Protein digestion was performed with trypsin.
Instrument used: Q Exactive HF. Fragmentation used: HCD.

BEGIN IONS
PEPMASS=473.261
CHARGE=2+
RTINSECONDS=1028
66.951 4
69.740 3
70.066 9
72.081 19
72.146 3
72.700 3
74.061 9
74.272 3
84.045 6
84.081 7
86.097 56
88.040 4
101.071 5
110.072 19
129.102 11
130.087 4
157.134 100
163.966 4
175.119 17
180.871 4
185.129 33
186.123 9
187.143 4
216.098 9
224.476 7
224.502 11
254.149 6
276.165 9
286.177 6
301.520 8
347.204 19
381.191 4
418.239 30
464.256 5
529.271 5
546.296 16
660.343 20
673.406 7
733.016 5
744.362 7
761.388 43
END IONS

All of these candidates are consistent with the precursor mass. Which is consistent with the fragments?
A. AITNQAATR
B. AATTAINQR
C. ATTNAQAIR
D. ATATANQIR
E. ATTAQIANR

A - AITNQAATR. For the b and y ions, the match counts are 10 for A, 1 for B, 1 for C, 1 for D and 1 for E.

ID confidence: 99%
Assignments:
157.134	a2+
86.097	imm L/I
761.388	y7+
185.129	b2+
418.239	y4+
660.343	y6+
347.204	y3+
175.119	y1+
546.296	y5+
74.061	imm T
216.098	int. TN
276.165	y2+
744.362	y7-NH3+
84.045	imm Q-NH3
286.177	b3+
464.256	prec-H2O++
529.271	y5-NH3+
101.071	imm Q
381.191	y7++